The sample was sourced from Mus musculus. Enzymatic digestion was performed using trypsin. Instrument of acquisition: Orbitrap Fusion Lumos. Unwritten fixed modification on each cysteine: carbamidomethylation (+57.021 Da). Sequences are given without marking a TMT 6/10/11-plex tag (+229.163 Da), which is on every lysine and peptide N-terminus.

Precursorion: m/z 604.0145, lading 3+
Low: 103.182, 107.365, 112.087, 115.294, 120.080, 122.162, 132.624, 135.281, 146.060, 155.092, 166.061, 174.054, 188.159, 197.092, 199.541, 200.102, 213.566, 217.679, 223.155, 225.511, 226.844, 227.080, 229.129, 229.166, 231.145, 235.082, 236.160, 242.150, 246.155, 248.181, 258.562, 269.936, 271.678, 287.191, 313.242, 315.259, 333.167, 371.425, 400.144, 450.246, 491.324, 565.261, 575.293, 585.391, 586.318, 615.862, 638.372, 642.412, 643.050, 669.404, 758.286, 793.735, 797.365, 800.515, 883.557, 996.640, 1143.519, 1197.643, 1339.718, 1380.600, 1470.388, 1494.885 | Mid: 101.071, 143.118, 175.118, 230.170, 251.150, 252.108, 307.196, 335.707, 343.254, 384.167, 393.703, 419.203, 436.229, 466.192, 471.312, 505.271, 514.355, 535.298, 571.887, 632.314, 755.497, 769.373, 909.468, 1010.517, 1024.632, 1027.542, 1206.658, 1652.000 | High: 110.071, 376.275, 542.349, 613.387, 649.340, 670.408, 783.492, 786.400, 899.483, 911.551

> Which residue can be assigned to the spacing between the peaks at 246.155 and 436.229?
Between the peaks lies a gap of 190.074, matching tryptophan (W) with oxidation to kynurenine, for which the residue mass is 190.074.

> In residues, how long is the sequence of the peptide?
Peptide length = 14 residues.

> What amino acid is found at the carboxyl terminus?
R, arginine.

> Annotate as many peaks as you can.
b5 at 670.408 | y5 at 649.340 | y6 at 786.400 | b3 at 542.349 | b7 at 911.551 | b4 at 613.387 | b6 at 783.492 | y7 at 899.483 | imm H at 110.071 | y8 at 1027.542 | tag ion at 230.170 | b2 at 471.312 | y4 at 535.298 | y6++ at 393.703 | y1 at 175.118 | a6 at 755.497 | y3-NH3 at 419.203 | internal HN at 252.108 | b1 at 343.254 | y3 at 436.229 | y8-NH3 at 1010.517 | b8 at 1024.632 | internal LH at 251.150 | y5-NH3 at 632.314 | a3 at 514.355 | y6-NH3 at 769.373 | imm Q at 101.071 | b10++ at 638.372 | y2 at 246.155 | y12 at 1339.718 | y10 at 1197.643 | a1 at 315.259 | a7 at 883.557 | internal IQ at 242.150 | a4 at 585.391 | a5 at 642.412 | internal LH-CO at 223.155 | y7++ at 450.246 | a8 at 996.640 | y2-NH3 at 229.129 | internal QA at 200.102 | imm R-NH3 at 112.087

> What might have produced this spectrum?
LQAAGIQLHNVW(+3.99)AR
ID confidence: 90%

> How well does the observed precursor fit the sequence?
Theory gives m/z 604.0144; the error is then +0.2 ppm.

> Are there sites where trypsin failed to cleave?
No, none.

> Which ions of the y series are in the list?
y1, y2, y3, y4, y5, y6, y7, y8, y10 and y12.

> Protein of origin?
Laminin subunit alpha-5 (Lama5, Q61001), residues 2592 to 2605; it is shared, with other genes numbering 1.